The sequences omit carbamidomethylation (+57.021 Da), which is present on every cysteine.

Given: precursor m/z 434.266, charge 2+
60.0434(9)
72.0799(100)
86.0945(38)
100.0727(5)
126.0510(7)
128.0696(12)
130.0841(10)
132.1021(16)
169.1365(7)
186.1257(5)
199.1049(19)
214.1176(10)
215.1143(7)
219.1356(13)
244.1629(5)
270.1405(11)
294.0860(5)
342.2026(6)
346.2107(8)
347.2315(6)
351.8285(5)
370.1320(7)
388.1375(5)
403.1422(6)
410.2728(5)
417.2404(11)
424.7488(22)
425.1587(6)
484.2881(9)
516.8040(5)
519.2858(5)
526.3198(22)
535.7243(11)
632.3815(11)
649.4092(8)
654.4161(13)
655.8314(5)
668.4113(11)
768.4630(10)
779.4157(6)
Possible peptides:
1) VNKPPLSL - highly likely, 90%
Calculated mass: 866.5226 Da; Matched intensity: 54%; Bond coverage: 5 of 7; Order not shown by the fragments: P4-L6
Fragment annotation:
60.0434: imm(S)
72.0799: imm(V)
86.0945: imm(L/I)
132.1021: y1
186.1257: a2
214.1176: b2
219.1356: y2
519.2858: b5-NH3
526.3198: y5
632.3815: b6-NH3
649.4092: b6
654.4161: y6
768.4630: y7

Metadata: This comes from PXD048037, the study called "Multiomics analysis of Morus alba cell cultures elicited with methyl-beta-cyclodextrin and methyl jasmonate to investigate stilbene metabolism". organism=Morus alba. Morus alba cell suspension cultures were elicited with methyl-beta-cyclodextrin plus methyl jasmonate to study stilbene biosynthesis. Elicited and control cultures were sampled over a time course, and label-free proteomics was run at 24, 48 and 72 hours alongside RNA-seq used to reannotate the genome. Recorded for this sample: material: suspension culture cells; extract: total protein, phenol extraction, tryptic digest; treatment: control (unelicited); time: 72 h. Proteins were cut into peptides with trypsin. The measurements used 6550 iFunnel Q-TOF LC/MS as the mass spectrometer and CID for fragmentation.